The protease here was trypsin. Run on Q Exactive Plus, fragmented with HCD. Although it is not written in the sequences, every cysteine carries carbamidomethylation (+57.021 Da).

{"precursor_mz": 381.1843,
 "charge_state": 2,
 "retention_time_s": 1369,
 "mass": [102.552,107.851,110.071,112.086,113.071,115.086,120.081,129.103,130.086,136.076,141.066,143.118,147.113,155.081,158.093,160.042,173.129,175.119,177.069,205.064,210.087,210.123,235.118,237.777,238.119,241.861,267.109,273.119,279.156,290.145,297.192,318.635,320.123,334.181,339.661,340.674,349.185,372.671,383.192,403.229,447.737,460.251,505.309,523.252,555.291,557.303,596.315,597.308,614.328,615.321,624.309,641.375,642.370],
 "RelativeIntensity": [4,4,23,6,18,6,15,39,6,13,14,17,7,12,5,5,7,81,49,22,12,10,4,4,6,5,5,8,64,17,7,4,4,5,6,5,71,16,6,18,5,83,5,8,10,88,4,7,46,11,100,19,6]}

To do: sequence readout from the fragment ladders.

The precursor's neutral mass is 760.354 Da, given m/z 381.1843 and charge 2+.

y ladder (C-terminus first), start = water + proton (19.018):
y1 175.119: +156.101 = R
y2 290.145: +115.026 = D
y3 403.229: +113.084 = L/I
y4 460.251: +57.022 = G
y5 557.303: +97.052 = P
y6 614.328: +57.025 = G
From: last y ion; to: whole peptide (MH+); difference: 147.03 = M(+15.99)

M[+15.9949]GPGIDR, calculated mass 760.354 Da, is the peptide that was matched. These steps cannot tell L from I.

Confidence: very high, 99%
Assignments: 112.086 (imm(R-NH3)) | 141.066 (b2-CH4SO) | 155.081 (int. GP) | 158.093 (y1-NH3) | 175.119 (y1) | 177.069 (a2) | 205.064 (b2) | 238.119 (b3-CH4SO) | 273.119 (y2-NH3) | 279.156 (y5²⁺) | 290.145 (y2) | 349.185 (parent-CH4SO²⁺) | 372.671 (parent-NH3²⁺) | 383.192 (int. PGID) | 403.229 (y3) | 460.251 (y4) | 523.252 (b6-CH4SO) | 557.303 (y5) | 596.315 (y6-H2O) | 614.328 (y6)